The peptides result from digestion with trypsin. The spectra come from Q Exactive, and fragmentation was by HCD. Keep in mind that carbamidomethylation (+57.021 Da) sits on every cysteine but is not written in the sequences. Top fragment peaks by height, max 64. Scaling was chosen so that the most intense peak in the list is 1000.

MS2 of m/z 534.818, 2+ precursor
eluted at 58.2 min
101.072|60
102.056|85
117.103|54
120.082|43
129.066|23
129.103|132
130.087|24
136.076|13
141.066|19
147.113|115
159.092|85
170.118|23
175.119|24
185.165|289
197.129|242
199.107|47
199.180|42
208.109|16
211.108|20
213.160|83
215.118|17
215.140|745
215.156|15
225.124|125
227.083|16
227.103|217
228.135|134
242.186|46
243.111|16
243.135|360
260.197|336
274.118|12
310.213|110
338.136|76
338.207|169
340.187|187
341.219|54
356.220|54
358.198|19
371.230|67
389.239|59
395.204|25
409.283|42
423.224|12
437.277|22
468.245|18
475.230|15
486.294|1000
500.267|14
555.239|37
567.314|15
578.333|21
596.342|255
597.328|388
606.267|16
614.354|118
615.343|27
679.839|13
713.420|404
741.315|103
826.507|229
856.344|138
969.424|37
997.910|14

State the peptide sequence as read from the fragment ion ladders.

Given a precursor m/z of 534.818 and a charge of 2+, the neutral mass equals 1067.621 Da.

Start at 19.018 (water plus a proton) and follow the y series from the C-terminus:
y1 147.113: +128.095 = K
y2 260.197: +113.084 = L/I
y3 389.239: +129.042 = E
y4 486.294: +97.055 = P
y5 614.354: +128.060 = Q
y6 713.420: +99.066 = V
y7 826.507: +113.087 = L/I
Subtracting the last y ion from MH+: 242.12 = a gap that could be E + L/I, or K + N

From the N-terminus, the b series, with one proton (1.007) as its origin:
b2 243.135: +242.128 = a gap that could be E + L/I, or K + N
b3 356.220: +113.085 = L/I

The steps fix <242.128>LVQPELK, where a mass stands for residues that they leave open. Read L as L or I.

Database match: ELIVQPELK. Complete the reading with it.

242.128: EL, 242.127 by calculation
Total: 1067.623 Da calculated, 1067.621 Da from the precursor.

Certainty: 0.99
Explained peaks: Q immonium = 101.072 | a1 = 102.056 | y1-H2O = 129.103 | y1-NH3 = 130.087 | y1 = 147.113 | int. IV-CO = 185.165 | int. PE-CO = 199.107 | int. IV = 213.160 | a2 = 215.140 | b2-H2O = 225.124 | int. PE = 227.103 | int. VQ = 228.135 | y2-H2O = 242.186 | b2 = 243.135 | y2 = 260.197 | b3-H2O = 338.207 | int. PEL = 340.187 | int. IVQ = 341.219 | b3 = 356.220 | y3-H2O = 371.230 | y3 = 389.239 | b4-H2O = 437.277 | int. QPEL = 468.245 | y4 = 486.294 | y5-H2O = 596.342 | y5-NH3 = 597.328 | y5 = 614.354 | y6 = 713.420 | y7 = 826.507